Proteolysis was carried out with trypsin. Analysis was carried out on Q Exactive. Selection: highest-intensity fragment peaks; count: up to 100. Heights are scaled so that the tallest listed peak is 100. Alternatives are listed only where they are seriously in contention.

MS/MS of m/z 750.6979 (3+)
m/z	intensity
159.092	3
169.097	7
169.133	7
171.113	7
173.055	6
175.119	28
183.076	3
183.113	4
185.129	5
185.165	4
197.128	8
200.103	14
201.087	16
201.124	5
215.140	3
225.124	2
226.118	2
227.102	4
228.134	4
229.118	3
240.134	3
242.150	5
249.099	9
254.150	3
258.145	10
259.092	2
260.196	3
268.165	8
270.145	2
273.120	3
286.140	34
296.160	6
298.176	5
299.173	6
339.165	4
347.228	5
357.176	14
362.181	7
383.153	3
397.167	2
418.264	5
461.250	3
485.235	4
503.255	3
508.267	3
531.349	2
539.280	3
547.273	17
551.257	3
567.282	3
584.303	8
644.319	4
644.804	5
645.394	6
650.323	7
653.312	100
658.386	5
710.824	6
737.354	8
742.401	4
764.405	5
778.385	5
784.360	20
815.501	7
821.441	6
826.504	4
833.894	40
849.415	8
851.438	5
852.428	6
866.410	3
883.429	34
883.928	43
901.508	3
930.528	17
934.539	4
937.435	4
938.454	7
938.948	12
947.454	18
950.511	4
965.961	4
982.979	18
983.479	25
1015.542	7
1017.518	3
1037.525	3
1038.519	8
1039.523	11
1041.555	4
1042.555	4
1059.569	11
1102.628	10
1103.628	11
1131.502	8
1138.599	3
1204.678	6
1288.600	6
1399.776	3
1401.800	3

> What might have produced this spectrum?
{"DGLAQVVFDPDRAESFAAADR": "firm, 99%"}

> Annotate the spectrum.
171.113 = internal GL; 173.055 = b2; 175.119 = y1; 183.076 = internal AE-H2O; 185.129 = internal LA; 200.103 = internal AQ; 201.087 = internal AE; 228.134 = internal QV; 242.150 = internal GLA; 258.145 = a3; 273.120 = y2-NH3; 286.140 = b3; 299.173 = internal AQV; 339.165 = b4-H2O; 357.176 = b4; 485.235 = b5; 503.255 = y5; 547.273 = y10++; 567.282 = b6-NH3; 584.303 = b6; 644.804 = y12-NH3++; 650.323 = y6; 653.312 = y12++; 710.824 = y13++; 737.354 = y7; 784.360 = y14++; 833.894 = y15++; 883.429 = y16++; 883.928 = y16++ M+1; 937.435 = y9; 938.454 = y17-H2O++; 938.948 = y17-NH3++; 947.454 = y17++; 982.979 = y18++; 983.479 = y18++ M+1; 1039.523 = y19++; 1288.600 = y12-NH3